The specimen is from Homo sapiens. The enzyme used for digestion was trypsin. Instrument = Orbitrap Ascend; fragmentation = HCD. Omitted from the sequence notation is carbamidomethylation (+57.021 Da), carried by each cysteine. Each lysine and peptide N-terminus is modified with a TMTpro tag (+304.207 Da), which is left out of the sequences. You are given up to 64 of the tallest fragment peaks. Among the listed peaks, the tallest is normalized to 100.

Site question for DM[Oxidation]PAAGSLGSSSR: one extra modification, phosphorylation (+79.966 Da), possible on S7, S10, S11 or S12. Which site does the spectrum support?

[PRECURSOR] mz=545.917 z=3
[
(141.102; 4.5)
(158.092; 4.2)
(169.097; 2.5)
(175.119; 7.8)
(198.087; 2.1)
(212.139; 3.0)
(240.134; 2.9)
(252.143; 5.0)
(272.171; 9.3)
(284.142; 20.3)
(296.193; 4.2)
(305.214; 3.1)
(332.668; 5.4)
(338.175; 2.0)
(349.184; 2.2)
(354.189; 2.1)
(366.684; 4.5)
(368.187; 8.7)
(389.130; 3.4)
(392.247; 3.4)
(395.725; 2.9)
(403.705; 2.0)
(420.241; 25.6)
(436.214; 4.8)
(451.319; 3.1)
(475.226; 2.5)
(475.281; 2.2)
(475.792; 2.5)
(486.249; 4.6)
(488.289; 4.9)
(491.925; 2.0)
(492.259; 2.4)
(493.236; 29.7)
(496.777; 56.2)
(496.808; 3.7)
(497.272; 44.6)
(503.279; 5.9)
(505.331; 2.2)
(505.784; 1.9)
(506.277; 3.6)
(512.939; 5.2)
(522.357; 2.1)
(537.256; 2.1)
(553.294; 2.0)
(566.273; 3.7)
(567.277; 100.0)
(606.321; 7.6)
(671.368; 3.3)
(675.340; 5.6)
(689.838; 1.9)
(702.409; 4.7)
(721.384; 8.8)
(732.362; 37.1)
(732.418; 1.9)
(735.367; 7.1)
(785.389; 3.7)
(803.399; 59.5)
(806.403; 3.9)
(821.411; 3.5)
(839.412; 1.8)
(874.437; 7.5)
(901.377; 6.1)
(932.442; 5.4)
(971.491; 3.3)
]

Evidence: y(4)+ at 436.214, y(5)+ at 493.236 and y(6)+ at 606.321. Fits S7. Does not fit S10. The ions y(4)+ at 436.214, y(5)+ at 493.236 and y(6)+ at 606.321 fit S7 and not S11. S7, not S12, is consistent with y(4)+ at 436.214, y(5)+ at 493.236 and y(6)+ at 606.321. The modification is located at S7, i.e. DM[Oxidation]PAAGS[Phospho]LGSSSR.

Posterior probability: 0.99
Assignments: 567.277 = b(2)+ | 803.399 = y(9)-H3PO4+ | 732.362 = y(8)-H3PO4+ | 493.236 = y(5)+ | 420.241 = b(1)+ | 175.119 = y(1)+ | 606.321 = y(6)+ | 874.437 = y(10)-H3PO4+ | 735.367 = b(4)+ | 901.377 = y(9)+ | 503.279 = b(2)-CH4SO+ | 675.340 = y(7)-H3PO4+ | 932.442 = b(7)-H3PO4+ | 436.214 = y(4)+ | 486.249 = y(11)-H3PO4++ | 141.102 = internal PA-CO | 366.684 = y(8)-H3PO4++ | 158.092 = y(1)-NH3+ | 806.403 = b(5)+ | 392.247 = a(1)+ | 971.491 = y(11)-H3PO4+ | 671.368 = b(4)-CH4SO+ | 305.214 = tag ion | 240.134 = internal PAA | 169.097 = internal PA | 475.226 = y(5)-H2O+ | 349.184 = y(3)+ | 338.175 = y(7)-H3PO4++